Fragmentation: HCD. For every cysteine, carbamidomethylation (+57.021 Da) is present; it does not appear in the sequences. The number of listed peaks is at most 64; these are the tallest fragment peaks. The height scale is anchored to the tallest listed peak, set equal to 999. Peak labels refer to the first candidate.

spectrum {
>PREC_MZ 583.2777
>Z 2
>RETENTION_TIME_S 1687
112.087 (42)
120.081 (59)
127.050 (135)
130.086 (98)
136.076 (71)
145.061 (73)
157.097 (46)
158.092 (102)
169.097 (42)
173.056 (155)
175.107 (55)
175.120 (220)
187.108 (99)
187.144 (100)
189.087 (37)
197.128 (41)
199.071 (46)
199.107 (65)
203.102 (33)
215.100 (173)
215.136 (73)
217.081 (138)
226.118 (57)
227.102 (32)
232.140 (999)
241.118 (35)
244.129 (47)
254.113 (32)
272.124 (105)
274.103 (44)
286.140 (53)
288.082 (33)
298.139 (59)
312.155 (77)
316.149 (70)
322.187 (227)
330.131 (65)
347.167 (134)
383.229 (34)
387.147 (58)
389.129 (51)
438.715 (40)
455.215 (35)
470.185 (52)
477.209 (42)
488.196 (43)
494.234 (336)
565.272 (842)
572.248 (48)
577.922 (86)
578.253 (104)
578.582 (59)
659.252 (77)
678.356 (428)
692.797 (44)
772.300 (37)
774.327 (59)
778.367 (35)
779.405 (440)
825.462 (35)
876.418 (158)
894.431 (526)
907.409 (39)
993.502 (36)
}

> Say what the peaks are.
112.087 Imm-R-NH3
120.081 Imm-F
145.061 a2
158.092 y1-NH3
173.056 b2
175.120 y1
187.108 internal-DV-CO
189.087 internal-DT-CO
199.071 internal-DT-H2O
215.100 internal-DV
217.081 internal-DT
232.140 y2
244.129 a3
254.113 b3-H2O
272.124 b3
298.139 internal-VDT-H2O
316.149 internal-VDT
330.131 internal-DVD
347.167 y3
387.147 b4
438.715 y8-H2O++
470.185 b5-H2O
477.209 y4-NH3
488.196 b5
494.234 y4
565.272 y5
678.356 y6
779.405 y7
876.418 y8-H2O
894.431 y8
993.502 y9

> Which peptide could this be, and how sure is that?
GDVDTLAFDGR
Reliability: 99%